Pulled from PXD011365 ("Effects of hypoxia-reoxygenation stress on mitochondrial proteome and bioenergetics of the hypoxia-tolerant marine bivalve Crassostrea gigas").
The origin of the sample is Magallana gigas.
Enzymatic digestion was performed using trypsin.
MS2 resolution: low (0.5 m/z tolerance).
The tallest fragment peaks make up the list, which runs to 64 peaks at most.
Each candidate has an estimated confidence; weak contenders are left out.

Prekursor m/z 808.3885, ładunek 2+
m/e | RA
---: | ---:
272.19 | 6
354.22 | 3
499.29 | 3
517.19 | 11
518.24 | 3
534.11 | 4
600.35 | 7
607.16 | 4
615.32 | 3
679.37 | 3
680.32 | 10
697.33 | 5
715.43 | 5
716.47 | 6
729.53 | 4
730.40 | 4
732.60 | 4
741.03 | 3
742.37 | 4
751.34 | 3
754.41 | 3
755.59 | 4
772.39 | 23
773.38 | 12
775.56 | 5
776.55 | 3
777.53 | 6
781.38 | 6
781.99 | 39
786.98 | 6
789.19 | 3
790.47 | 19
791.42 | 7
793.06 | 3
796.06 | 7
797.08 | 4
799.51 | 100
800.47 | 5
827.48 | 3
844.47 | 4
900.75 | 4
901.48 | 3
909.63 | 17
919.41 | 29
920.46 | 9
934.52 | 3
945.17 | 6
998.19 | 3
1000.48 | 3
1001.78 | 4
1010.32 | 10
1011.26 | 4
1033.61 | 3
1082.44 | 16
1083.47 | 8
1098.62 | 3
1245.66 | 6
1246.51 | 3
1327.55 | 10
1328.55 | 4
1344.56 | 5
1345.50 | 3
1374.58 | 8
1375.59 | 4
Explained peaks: 272.19 [y2] | 499.29 [y4] | 600.35 [y5] | 715.43 [y6] | 772.39 [y7] | 919.41 [y8] | 1082.44 [y9] | 1245.66 [y10] | 1374.58 [y11] | 534.11 [b4] | 844.47 [b6] | 1344.56 [b11] | 754.41 [y7-H2O] | 354.22 [b3-NH3] | 517.19 [b4-NH3] | 679.37 [b5-H2O] | 680.32 [b5-NH3] | 827.48 [b6-NH3] | 1327.55 [b11-NH3] | 799.51 [precursor-H2O++] | 518.24 [b4-NH3 M+1] | 773.38 [y7 M+1] | 920.46 [y8 M+1] | 1083.47 [y9 M+1] | 1246.51 [y10 M+1] | 1328.55 [b11-NH3 M+1] | 1345.50 [b11 M+1] | 1375.59 [y11 M+1]
Candidate: QIEYYFGDTNLPR
Posterior probability: 99%
Next best: none
Molecular formula: C74H106N18O23; Monoisotopic mass: 1614.7678 Da; Share of listed intensity explained: 58%; Order not shown by the fragments: Q1-I2, N10-L11, P12-R13